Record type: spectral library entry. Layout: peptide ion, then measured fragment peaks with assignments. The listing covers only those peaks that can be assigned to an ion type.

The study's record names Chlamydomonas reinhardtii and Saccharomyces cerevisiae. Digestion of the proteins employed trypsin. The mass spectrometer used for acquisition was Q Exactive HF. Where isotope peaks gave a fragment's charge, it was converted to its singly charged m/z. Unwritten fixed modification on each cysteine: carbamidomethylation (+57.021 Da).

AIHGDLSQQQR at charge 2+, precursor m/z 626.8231
<pre>
1252.65|0.256 parent
1068.52|1.000 y9
1050.50|0.085 y9-H2O
931.46|0.516 y8
914.43|0.016 y8-NH3
874.44|0.102 y7
759.41|0.121 y6
646.33|0.098 y5
591.30|0.026 y10²⁺
559.29|0.021 y4
494.24|0.029 b5
431.23|0.021 y3
423.20|0.026 int(IHGD)
322.19|0.143 b3
310.11|0.042 int(HGD)
303.18|0.015 y2
251.15|0.019 int(IH)
195.09|0.064 int(HG)
175.12|0.065 y1
157.13|0.087 a2
110.07|0.289 Imm-H
</pre>
Match probability: 95%

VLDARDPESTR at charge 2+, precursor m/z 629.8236
<pre>
1029.46|0.073 y9-NH3
931.46|1.000 y8
670.35|0.566 b6
589.29|0.782 y5
363.20|0.088 y3
343.17|0.068 int(DAR)
213.16|0.111 b2
185.16|0.196 a2
175.12|0.438 y1
112.09|0.078 Imm-R-NH3
102.06|0.080 Imm-E
</pre>
Match probability: 99%

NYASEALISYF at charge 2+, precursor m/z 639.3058
<pre>
749.34|0.093 b7
732.32|0.092 b7-NH3
731.34|0.038 b7-H2O
636.26|0.148 b6
619.24|0.120 b6-NH3
618.25|0.030 b6-H2O
547.21|0.038 b5-H2O
401.20|0.040 int(SEAL)
359.16|0.048 int(ASEA)
349.15|0.109 b3
329.15|0.234 y2
288.12|0.079 int(ASE)
278.11|0.146 b2
251.10|0.211 int(SY)
250.12|0.213 a2
233.09|0.032 int(SY-H2O)
227.18|0.028 int(LI)
223.11|0.445 int(SY-CO)
201.12|0.029 int(IS)
199.18|0.055 int(LI-CO)
185.13|0.067 int(AL)
183.11|0.054 int(IS-H2O)
166.09|0.326 y1
157.13|0.045 int(AL-CO)
136.08|1.000 Imm-Y
120.08|0.342 Imm-F
</pre>
Match probability: 99%